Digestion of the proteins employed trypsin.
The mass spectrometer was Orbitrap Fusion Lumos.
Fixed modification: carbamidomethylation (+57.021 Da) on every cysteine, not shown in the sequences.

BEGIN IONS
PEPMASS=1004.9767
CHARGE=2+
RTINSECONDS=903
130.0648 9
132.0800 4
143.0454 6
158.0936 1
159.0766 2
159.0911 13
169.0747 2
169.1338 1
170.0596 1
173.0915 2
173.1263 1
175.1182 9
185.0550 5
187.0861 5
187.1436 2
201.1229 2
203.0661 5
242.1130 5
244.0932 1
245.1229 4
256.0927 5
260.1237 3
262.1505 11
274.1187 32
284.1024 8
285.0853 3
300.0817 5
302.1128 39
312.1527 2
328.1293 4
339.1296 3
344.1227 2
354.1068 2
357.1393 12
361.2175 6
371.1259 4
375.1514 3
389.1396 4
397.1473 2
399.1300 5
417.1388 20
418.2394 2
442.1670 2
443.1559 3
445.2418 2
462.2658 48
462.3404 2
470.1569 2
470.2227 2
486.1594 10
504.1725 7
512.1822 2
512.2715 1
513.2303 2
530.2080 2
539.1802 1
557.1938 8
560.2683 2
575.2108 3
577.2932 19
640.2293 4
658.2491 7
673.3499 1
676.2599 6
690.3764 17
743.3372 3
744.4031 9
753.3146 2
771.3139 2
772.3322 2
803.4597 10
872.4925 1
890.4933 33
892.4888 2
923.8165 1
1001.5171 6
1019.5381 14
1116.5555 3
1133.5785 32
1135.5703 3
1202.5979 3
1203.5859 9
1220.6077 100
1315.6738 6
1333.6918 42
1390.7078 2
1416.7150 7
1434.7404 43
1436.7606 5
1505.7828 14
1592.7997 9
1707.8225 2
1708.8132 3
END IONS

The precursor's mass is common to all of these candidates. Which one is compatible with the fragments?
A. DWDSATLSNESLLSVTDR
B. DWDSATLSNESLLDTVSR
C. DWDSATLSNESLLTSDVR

Which one? B, DWDSATLSNESLLDTVSR. b and y ions matched: 18 for A, 21 for B and 18 for C.

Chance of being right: 0.99
Assigned peaks:
y1-NH3+ 158.09
int(SA) 159.08
imm. W 159.09
int(AT) 173.09
int(LS-CO) 173.13
y1+ 175.12
int(DS-H2O) 185.06
int(LS) 201.12
int(DS) 203.07
int(SAT-H2O) 242.11
int(NE) 244.09
y2-NH3+ 245.12
int(SAT) 260.12
y2+ 262.15
a2+ 274.12
b2-H2O+ 284.10
b2+ 302.11
y3+ 361.22
int(DSAT) 375.15
b3-H2O+ 399.13
b3+ 417.14
y4-NH3+ 445.24
y4+ 462.27
b4-H2O+ 486.16
b4+ 504.17
b5-H2O+ 557.19
y5-NH3+ 560.27
b5+ 575.21
y5+ 577.29
b6-H2O+ 658.25
y6-NH3+ 673.35
b6+ 676.26
y6+ 690.38
y7+ 803.46
y8+ 890.49
y9-H2O+ 1001.52
y9+ 1019.54
y10-NH3+ 1116.56
y10+ 1133.58
y11-H2O+ 1202.60
y11-NH3+ 1203.59
y11+ 1220.61
y12-H2O+ 1315.67
y12+ 1333.69
y13+ 1434.74
y14+ 1505.78
y15+ 1592.80
y16+ 1707.82
y16+ M+1 1708.81